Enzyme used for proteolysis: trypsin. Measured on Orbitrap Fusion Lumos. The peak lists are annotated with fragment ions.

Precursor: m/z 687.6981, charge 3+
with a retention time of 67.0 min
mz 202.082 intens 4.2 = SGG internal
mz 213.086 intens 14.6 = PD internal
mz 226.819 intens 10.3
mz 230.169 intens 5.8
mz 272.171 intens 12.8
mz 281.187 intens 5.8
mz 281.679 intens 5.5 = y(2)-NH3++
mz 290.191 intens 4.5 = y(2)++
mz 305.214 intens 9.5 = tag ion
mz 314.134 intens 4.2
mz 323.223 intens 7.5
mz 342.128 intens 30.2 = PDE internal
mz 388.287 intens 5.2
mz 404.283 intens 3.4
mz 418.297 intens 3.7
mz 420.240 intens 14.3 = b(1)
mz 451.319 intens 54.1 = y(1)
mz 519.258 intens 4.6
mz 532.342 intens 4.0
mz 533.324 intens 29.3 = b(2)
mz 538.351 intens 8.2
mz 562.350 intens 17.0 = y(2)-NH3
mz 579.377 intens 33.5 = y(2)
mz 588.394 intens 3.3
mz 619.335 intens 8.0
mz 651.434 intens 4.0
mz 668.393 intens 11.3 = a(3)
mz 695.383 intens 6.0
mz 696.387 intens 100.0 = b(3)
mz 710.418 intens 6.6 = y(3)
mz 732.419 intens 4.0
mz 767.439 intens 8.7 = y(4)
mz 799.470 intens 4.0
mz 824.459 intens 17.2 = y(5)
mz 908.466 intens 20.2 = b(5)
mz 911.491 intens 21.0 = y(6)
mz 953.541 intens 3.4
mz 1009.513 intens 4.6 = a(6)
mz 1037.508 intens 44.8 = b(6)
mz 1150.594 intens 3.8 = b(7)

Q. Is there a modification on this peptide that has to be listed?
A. Yes, it carries a TMTpro tag on the N-terminus and a TMTpro tag on K13.

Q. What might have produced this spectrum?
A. [+304.2071]-DLYPDEISGGMQK[+304.2071] (confidence 99%)

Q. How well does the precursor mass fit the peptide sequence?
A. Computed m/z 687.6988, giving -1.0 ppm error.

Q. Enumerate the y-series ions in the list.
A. y1, y2, y3, y4, y5 and y6.